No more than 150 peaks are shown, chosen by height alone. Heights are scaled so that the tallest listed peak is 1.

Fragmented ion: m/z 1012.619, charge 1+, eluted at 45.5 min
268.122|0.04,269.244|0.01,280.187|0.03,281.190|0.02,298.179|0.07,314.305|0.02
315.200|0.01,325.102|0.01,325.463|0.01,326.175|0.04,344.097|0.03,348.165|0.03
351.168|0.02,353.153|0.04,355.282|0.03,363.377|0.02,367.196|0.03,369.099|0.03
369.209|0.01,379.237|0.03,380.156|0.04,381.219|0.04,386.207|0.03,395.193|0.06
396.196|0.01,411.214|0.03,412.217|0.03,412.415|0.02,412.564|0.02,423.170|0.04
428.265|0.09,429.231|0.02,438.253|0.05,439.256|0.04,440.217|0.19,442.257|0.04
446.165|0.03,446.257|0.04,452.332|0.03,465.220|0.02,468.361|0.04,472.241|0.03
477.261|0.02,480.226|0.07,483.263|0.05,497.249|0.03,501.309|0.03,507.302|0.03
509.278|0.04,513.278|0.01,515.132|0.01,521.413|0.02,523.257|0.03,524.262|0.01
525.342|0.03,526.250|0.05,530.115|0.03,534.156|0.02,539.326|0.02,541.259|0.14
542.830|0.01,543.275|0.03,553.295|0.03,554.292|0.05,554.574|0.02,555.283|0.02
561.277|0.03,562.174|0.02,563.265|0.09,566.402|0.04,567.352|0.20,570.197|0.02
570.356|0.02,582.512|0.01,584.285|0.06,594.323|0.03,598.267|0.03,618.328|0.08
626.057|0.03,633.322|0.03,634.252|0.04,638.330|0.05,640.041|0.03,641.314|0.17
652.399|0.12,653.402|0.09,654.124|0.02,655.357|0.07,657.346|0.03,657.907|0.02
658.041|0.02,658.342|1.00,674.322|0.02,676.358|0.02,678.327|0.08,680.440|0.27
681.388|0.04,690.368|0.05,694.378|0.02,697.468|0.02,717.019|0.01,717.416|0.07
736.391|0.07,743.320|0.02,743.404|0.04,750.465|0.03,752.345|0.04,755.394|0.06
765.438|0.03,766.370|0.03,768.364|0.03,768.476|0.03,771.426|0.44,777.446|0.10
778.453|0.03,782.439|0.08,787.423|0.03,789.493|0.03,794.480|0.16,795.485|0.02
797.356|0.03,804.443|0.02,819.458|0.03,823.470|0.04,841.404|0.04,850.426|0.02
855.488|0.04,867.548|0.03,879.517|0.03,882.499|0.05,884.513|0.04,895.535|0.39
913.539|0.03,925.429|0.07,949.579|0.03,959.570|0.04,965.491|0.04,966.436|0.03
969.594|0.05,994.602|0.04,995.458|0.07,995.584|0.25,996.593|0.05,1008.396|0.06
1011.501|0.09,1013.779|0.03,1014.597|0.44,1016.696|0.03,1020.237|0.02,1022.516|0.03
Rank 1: KILPDLNTV
Match confidence: confident, 99%
Other candidates: nothing close
Modifications: none | Molecular formula: C46H81N11O14 | Theoretical neutral mass: 1011.5964 Da | Explained intensity: 44% | Bonds covered: 8 of 8 | From protein: Nucleolar pre-ribosomal-associated protein 1 (URB1, O60287) | Protein positions: 503-511 | Protein's organism: Homo sapiens
Ions assigned: 326.175 int(LPD), 355.282 b3, 428.265 y4-H2O, 429.231 y4-NH3, 439.256 int(ILPD), 440.217 int(PDLN), 446.257 y4, 452.332 b4, 541.259 int(PDLNT), 543.275 y5-H2O, 561.277 y5, 567.352 b5, 641.314 y6-NH3, 658.342 y6, 680.440 b6, 771.426 y7, 777.446 b7-NH3, 778.453 b7-NH3 iso1, 794.480 b7, 795.485 b7 iso1, 884.513 y8, 895.535 b8, 994.602 precursor-H2O, 995.584 precursor-NH3, 996.593 precursor-NH3 iso1

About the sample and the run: Source species: Homo sapiens. Sample conditions: material: pancreatic islets; clinical group: non-diabetic donor; treatment: none (untreated); extract: HLA class I-bound peptides (W6/32 immunoprecipitation). A protease was not used on the sample before the peptides were measured. The instrument used was timsTOF SCP.